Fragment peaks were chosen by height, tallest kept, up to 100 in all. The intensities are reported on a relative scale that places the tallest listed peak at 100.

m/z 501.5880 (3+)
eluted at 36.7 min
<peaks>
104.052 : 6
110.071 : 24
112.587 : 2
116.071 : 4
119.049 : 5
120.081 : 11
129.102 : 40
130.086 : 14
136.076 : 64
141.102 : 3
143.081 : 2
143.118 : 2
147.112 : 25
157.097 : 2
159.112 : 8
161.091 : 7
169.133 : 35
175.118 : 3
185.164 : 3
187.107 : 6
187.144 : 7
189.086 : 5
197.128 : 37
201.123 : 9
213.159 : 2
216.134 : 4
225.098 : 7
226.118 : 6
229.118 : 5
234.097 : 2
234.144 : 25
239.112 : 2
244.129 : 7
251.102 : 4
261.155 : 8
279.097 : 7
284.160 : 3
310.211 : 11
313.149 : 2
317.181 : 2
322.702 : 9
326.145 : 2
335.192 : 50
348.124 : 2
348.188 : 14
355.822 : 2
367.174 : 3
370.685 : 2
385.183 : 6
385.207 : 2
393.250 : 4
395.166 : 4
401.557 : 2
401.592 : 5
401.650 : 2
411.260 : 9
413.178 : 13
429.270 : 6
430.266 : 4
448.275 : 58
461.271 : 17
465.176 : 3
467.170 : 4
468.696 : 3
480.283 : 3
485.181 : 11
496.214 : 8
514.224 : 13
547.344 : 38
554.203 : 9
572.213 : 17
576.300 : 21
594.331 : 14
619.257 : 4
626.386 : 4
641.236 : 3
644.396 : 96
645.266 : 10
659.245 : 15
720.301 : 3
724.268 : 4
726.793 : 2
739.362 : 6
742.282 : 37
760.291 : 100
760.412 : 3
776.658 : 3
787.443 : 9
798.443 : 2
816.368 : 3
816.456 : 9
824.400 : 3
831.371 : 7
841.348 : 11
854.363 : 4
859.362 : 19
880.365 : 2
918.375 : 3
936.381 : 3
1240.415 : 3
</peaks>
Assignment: TSSHTMDVPVITSK [99%]
Precursor mass error: -1.6 ppm; Order not fixed by the main ion series: T1-S2, S3-H4
Fragment ions: 147.112 is y1 | 234.144 is y2 | 335.192 is y3 | 448.275 is y4 | 547.344 is y5 | 644.396 is y6 | 322.702 is y6^2 | 189.086 is b2 | 413.178 is b4 | 514.224 is b5 | 645.266 is b6 | 760.291 is b7 | 859.362 is b8 | 129.102 is y1-H2O | 130.086 is y1-NH3 | 216.134 is y2-H2O | 317.181 is y3-H2O | 430.266 is y4-H2O | 626.386 is y6-H2O | 395.166 is b4-H2O | 496.214 is b5-H2O | 742.282 is b7-H2O | 841.348 is b8-H2O | 161.091 is a2 | 385.183 is a4 | 169.133 is int. VP-CO | 185.164 is int. VI-CO | 197.128 is int. VP | 213.159 is int. VI | 225.098 is int. SH | 239.112 is int. HT | 310.211 is int. PVI | 326.145 is int. SHT | 348.124 is int. TMD | 411.260 is int. PVIT | 485.181 is int. HTMD | 104.052 is immonium M | 110.071 is immonium H
Probably co-isolated: GTHGEHTESVGGIYDLSNK [z=4] - 261.155 is y2 | 348.188 is y3 | 461.271 is y4 | 576.300 is y5 | 619.257 is b6 | 720.301 is b7 | 739.362 is y6 | 936.381 is b9

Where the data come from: Sample organism: Schistosoma mansoni. Protease used: trypsin. Instrument for these spectra: Q Exactive HF.